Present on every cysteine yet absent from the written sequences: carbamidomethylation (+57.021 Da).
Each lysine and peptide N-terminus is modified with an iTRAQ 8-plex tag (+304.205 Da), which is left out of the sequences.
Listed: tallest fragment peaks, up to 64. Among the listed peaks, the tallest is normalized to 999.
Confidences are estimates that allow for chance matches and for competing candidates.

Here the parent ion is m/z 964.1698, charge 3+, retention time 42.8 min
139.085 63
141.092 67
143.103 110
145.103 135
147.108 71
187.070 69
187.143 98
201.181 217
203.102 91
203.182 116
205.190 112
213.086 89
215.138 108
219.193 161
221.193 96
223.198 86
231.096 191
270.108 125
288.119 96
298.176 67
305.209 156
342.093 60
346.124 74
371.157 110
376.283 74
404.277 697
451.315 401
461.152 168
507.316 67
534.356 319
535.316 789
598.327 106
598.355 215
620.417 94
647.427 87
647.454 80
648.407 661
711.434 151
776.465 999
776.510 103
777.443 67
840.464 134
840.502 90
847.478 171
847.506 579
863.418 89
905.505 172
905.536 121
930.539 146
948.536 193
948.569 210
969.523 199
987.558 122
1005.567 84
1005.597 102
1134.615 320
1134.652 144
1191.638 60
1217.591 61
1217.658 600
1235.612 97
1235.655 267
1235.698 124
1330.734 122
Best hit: VMLQATGETITEDDIEELM(+15.99)K (0.99)
Monoisotopic mass: 2889.4813 Da
Mass error: +2.2 ppm
Share of listed intensity explained: 72%
Bonds covered: 14 of 19
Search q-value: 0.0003
Protein: Troponin C, slow skeletal and cardiac muscles (TNNC1, A0ABI8A9P0)
Taxon: Felis catus
Measured neutral mass: 2889.488 Da
Stretches of unproven order: I10-I15
Fragment assignments: GE internal at 187.070; TI-CO internal at 187.143; ET-CO internal at 203.102; ET-H2O internal at 213.086; TI internal at 215.138; ET internal at 231.096; TGE-H2O internal at 270.108; TGE internal at 288.119; tag ion at 305.209; TED internal at 346.124; a1 at 376.283; b1 at 404.277; y1 at 451.315; TEDD internal at 461.152; y2-CH4SO at 534.356; b2 at 535.316; y2 at 598.355; a3 at 620.417; b3 at 648.407; y3 at 711.434; b4 at 776.465; y4 at 840.464; b5 at 847.506; b6-H2O at 930.539; b6 at 948.536; y5 at 969.523; b7-H2O at 987.558; b7 at 1005.567; b8 at 1134.615; b9-H2O at 1217.658; y19-NH3++ at 1235.612; b9 at 1235.655; b10-H2O at 1330.734

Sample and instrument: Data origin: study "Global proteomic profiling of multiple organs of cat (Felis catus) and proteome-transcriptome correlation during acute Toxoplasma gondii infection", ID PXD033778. Taxon: Felis catus. Sample details: time: 7 days post-infection. The digesting enzyme was trypsin. Spectrometer: TripleTOF 5600.